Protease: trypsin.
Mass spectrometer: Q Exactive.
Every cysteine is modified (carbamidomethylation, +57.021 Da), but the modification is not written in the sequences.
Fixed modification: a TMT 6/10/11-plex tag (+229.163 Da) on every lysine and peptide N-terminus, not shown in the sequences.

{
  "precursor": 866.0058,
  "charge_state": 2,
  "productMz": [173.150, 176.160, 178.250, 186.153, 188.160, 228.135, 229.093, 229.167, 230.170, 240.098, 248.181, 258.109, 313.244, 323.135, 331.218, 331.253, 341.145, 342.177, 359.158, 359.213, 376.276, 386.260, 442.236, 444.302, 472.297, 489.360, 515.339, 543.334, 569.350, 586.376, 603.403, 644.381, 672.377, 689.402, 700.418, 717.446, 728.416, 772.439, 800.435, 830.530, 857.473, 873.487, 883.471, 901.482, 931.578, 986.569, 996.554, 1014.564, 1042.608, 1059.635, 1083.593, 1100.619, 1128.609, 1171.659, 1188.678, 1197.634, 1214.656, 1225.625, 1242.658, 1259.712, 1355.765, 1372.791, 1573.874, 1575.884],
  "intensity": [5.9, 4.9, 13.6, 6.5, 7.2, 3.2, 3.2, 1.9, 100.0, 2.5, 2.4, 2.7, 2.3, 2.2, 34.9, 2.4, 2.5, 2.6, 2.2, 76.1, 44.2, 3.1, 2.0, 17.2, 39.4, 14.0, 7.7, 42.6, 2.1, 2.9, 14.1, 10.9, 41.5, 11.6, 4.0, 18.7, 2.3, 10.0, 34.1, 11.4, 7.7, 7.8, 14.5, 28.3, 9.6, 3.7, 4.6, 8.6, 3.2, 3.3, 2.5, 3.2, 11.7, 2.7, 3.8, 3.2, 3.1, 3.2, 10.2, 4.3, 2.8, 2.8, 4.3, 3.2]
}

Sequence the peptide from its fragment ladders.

Precursor m/z = 866.0058, charge = 2+, neutral mass = 1729.997 Da.

With water plus a proton (19.018) as the starting point, the y ladder from the C-terminus reads:
y1 376.276: +357.258 = K(+229.16)
y2 489.360: +113.084 = L/I
y3 603.403: +114.043 = N
y4 717.446: +114.043 = N
y5 830.530: +113.084 = L/I
y6 931.578: +101.048 = T
y7 1059.635: +128.057 = Q
y8 1188.678: +129.043 = E
y9 1259.712: +71.034 = A
y10 1372.791: +113.079 = L/I
Beyond the last y ion, up to the whole peptide (MH+): 358.21 = E with the terminal +229.16

b series, reading in from the N-terminus, initial value a proton (1.007):
b1 359.213: +358.206 = E with the terminal +229.16
b2 472.297: +113.084 = L/I
b3 543.334: +71.037 = A
b4 672.377: +129.043 = E
b5 800.435: +128.058 = Q
b6 901.482: +101.047 = T
b7 1014.564: +113.082 = L/I
b8 1128.609: +114.045 = N
b9 1242.658: +114.049 = N
From: last b ion; to: whole peptide (MH+ - H2O); difference: 470.34 = perhaps K(+229.16) + L/I (order unknown)

Calculated mass 1729.998 Da; matched peptide ELAEQTLNNIK. Note that the steps do not separate L from I.

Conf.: very high, 99%
Annotation: 228.14 [int(LN)], 229.09 [int(NN)], 230.17 [intact tag], 240.10 [int(EQ-H2O)], 258.11 [int(EQ)], 331.22 [a1], 341.15 [int(EQT-H2O)], 342.18 [int(LNN)], 359.16 [int(EQT)], 359.21 [b1], 376.28 [y1], 444.30 [a2], 472.30 [b2], 489.36 [y2], 515.34 [a3], 543.33 [b3], 586.38 [y3-NH3], 603.40 [y3], 644.38 [a4], 672.38 [b4], 700.42 [y4-NH3], 717.45 [y4], 772.44 [a5], 800.44 [b5], 830.53 [y5], 873.49 [a6], 883.47 [b6-H2O], 901.48 [b6], 931.58 [y6], 986.57 [a7], 996.55 [b7-H2O], 1014.56 [b7], 1042.61 [y7-NH3], 1059.64 [y7], 1100.62 [a8], 1128.61 [b8], 1171.66 [y8-NH3], 1188.68 [y8], 1214.66 [a9], 1225.63 [b9-NH3], 1242.66 [b9], 1259.71 [y9], 1355.77 [y10-NH3], 1372.79 [y10]